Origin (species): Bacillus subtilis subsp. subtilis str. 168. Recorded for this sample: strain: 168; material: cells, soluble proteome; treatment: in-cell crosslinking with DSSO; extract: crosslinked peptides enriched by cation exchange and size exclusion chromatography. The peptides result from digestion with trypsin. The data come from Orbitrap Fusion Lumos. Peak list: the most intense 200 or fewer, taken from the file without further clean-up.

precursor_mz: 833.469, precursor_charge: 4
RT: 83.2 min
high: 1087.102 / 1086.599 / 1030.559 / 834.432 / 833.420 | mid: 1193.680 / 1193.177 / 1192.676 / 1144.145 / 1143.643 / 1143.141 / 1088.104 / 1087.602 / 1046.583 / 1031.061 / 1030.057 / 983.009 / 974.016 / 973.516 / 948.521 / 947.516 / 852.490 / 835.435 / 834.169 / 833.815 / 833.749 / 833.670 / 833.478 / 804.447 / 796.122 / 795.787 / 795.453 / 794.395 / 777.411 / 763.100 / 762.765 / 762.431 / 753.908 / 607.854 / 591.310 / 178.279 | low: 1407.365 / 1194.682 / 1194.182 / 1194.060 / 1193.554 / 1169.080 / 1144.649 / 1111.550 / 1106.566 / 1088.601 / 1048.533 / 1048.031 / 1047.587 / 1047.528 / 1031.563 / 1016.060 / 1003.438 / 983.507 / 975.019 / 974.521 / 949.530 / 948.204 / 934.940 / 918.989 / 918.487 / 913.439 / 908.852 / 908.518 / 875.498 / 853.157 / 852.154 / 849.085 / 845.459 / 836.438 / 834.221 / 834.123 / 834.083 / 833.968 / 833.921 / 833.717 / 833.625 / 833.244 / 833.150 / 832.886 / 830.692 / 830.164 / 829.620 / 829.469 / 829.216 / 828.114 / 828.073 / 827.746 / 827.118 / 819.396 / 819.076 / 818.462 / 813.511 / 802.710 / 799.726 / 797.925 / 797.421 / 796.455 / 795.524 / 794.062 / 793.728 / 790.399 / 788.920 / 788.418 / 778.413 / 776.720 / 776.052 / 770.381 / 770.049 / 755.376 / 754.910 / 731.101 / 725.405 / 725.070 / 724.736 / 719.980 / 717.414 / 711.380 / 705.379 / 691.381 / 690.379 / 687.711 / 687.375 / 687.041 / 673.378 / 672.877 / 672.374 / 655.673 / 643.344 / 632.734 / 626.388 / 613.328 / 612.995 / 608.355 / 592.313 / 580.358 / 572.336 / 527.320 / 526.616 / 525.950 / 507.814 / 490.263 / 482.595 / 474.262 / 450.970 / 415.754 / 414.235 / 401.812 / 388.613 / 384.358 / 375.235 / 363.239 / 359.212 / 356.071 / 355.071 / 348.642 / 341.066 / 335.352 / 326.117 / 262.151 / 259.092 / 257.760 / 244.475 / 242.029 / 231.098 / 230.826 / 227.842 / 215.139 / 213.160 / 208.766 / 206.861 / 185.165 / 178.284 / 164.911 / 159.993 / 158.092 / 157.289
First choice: GKEVIVSPLATEVIHQEDILIVIGSVTDISR
Assignment confidence: high
PTMs: none; Calculated monoisotopic mass: 3329.8446 Da; Intensity explained: 54%; Backbone bonds with an ion: 14 of 30; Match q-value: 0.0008; Order taken from the database: G1-V4, S7-D18, I23-G24, S30-R31
Marked peaks:
158.092: y1-NH3
185.165: VI-CO internal
213.160: VI internal
231.098: TE internal
262.151: y2
375.235: y3
414.235: b4
474.262: y9^2+
490.263: y4
527.320: b5
591.310: y5
592.313: y5 isotope
626.388: b6
672.374: y6-H2O
673.378: y6-H2O isotope
687.041: b19^3+
687.375: b19^3+ isotope
687.711: b19^3+ 2nd isotope
690.379: y6
691.381: y6 isotope
724.736: b20^3+
725.070: b20^3+ isotope
725.405: b20^3+ 2nd isotope
762.431: b21^3+
762.765: b21^3+ isotope
763.100: b21^3+ 2nd isotope
777.411: y7
778.413: y7 isotope
795.453: b22^3+
795.787: b22^3+ isotope
796.122: b22^3+ 2nd isotope
796.455: b22^3+ 3rd isotope
829.216: precursor-NH3^4+
829.469: precursor-NH3^4+ isotope
852.154: b24^3+
852.490: b24^3+ isotope
947.516: y9
948.521: y9 isotope
949.530: y9 2nd isotope
973.516: b18^2+
974.016: b18^2+ isotope
974.521: b18^2+ 2nd isotope
975.019: b18^2+ 3rd isotope
1030.057: b19^2+
1030.559: b19^2+ isotope
1031.061: b19^2+ 2nd isotope
1031.563: b19^2+ 3rd isotope
1046.583: y10
1047.587: y10 isotope
1086.599: b20^2+
1087.102: b20^2+ isotope
1087.602: b20^2+ 2nd isotope
1088.104: b20^2+ 3rd isotope
1143.141: b21^2+
1143.643: b21^2+ isotope
1144.145: b21^2+ 2nd isotope
1144.649: b21^2+ 3rd isotope
1192.676: b22^2+
1193.177: b22^2+ isotope
1193.680: b22^2+ 2nd isotope
1194.182: b22^2+ 3rd isotope